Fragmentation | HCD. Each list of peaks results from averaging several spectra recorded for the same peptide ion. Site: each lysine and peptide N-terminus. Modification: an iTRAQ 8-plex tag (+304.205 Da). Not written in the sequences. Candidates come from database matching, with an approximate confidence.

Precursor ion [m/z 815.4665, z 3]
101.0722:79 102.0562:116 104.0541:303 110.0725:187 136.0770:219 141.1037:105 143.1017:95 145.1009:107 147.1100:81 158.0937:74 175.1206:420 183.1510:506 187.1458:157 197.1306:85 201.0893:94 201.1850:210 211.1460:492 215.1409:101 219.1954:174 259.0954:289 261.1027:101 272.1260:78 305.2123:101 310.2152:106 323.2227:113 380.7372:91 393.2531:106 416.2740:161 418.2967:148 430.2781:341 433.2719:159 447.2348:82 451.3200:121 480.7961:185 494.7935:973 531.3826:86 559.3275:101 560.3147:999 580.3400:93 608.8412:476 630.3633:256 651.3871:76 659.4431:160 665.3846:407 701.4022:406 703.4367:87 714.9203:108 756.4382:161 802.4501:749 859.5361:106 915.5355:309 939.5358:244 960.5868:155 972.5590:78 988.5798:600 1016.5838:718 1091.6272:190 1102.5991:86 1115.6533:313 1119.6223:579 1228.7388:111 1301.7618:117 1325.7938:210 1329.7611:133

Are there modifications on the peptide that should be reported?
No, none.

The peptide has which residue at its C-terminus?
That is arginine (R).

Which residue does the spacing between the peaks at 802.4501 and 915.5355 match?
The gap comes to 113.0854. The residue that fits is leucine or isoleucine (L/I), residue mass 113.0841.

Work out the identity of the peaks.
175.1206: y1, 430.2781: y4, 559.3275: y5, 630.3633: y6, 701.4022: y7, 802.4501: y8, 915.5355: y9, 1016.5838: y10, 1115.6533: y11, 1228.7388: y12, 1325.7938: y13, 380.7372: b4++, 859.5361: b5, 988.5798: b6, 494.7935: b6++, 1119.6223: b7, 560.3147: b7++, 608.8412: b8++, 1329.7611: b9, 665.3846: b9++, 714.9203: b10++, 158.0937: y1-NH3, 1102.5991: b7-NH3, 756.4382: b11-H2O++, 1091.6272: b18-NH3++, 960.5868: a6, 1301.7618: a9, 183.1510: int(PL-CO), 187.1458: int(TL-CO), 197.1306: int(TL-H2O), 201.0893: int(AE), 211.1460: int(PL), 215.1409: int(TL), 272.1260: int(AAE), 310.2152: int(PLV), 102.0562: imm(E), 104.0541: imm(M), 305.2123: tag ion

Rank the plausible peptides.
{"RLEGVEMPLVTLTAAEALAR": "99%"}

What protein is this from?
Uncharacterized protein YhfG (yhfG, P0ADX5), residues 26 to 45.

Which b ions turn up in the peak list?
b4, b5, b6, b7, b8, b9 and b10.